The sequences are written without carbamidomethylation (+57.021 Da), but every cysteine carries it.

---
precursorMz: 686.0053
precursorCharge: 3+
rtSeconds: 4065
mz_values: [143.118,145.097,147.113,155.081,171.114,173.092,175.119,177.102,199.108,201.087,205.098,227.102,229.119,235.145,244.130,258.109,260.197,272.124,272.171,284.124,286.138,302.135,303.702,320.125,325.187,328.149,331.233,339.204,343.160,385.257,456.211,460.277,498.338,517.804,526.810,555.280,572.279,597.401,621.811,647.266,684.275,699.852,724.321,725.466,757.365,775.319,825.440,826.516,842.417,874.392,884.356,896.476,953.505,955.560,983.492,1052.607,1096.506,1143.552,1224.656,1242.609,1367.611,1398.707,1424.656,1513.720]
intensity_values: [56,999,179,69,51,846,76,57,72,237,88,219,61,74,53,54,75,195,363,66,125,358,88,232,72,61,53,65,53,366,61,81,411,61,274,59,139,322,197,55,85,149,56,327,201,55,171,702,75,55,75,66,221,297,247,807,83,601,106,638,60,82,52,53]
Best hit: TAEAGLDGVVCSAHEVEAIK 99%
Mods: only the fixed ones; Monoisotopic mass: 2054.9943 Da; Backbone bonds with an ion: 13 of 19; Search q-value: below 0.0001; Species: Streptococcus mutans; Precursor neutral mass: 2054.994 Da
Interpreted peaks:
147.113,y1
260.197,y2
331.233,y3
460.277,y4
825.440,y7
896.476,y8
1143.552,y10
572.279,y10^2+
1242.609,y11
621.811,y11^2+
1398.707,y13
699.852,y13^2+
1513.720,y14
757.365,y14^2+
842.417,y16^2+
173.092,b2
302.135,b3
155.081,b2-H2O
284.124,b3-H2O
145.097,a2
143.118,int. GL-CO
171.114,int. GL
201.087,int. AE
229.119,int. LD
258.109,int. EAG
272.124,int. AEA
286.138,int. GLD
343.160,int. GLDG
Likely co-fragmented peptide: FGDPETQVILPR, 2+, precursor 686.37. Ions: y1 175.119, b2 205.098, y2 272.171, b3 320.125, y3 385.257, y4 498.338, b6 647.266, y6 725.466, y7 826.516, b8 874.392, y8 955.560, y9 1052.607, y11 1224.656

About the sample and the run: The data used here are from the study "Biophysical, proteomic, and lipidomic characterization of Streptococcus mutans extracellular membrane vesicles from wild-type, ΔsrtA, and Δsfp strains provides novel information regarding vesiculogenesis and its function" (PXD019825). Sample source (organism): Streptococcus mutans serotype C. Proteolysis was carried out with trypsin. Instrument | Q Exactive HF.